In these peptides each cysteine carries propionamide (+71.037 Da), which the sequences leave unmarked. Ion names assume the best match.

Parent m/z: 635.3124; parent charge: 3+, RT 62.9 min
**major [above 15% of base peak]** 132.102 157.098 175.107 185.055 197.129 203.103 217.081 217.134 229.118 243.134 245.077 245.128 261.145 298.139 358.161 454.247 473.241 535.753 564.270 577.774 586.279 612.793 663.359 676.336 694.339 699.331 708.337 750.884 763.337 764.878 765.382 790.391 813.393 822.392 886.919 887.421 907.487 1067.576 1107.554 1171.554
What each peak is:
y1: 132.102
DE-CO internal: 217.081
PF-CO internal: 217.134
ID internal: 229.118
y2-H2O: 243.134
DE internal: 245.077
PF internal: 245.128
y2: 261.145
y3-H2O: 358.161
PFID internal: 473.241
b11^2+: 535.753
b12-NH3^2+: 577.774
b12^2+: 586.279
b14-H2O^2+: 699.331
b14^2+: 708.337
b8: 763.337
b15^2+: 764.878
b15^2+ M+1: 765.382
b16-H2O^2+: 813.393
b16^2+: 822.392
b17^2+: 886.919
b17^2+ M+1: 887.421
b12-CH4SO: 1107.554
b12: 1171.554
Rank 1: KSM[+15.9949]AASGNLGHTPFIDEL
Certainty: good
Precursor error: +0.4 ppm
Intensity explained: 74%
Order taken from the database: K1-N8, L9-H11, P13-F14

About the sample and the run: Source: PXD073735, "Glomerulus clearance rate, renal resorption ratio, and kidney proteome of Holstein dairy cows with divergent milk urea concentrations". Species sampled: Bos taurus. Sample conditions: strain: German Holstein; material: kidney cortex and medulla; medium: total mixed ration, 15% crude protein. Proteolysis was carried out with trypsin. MS used: Q Exactive HF.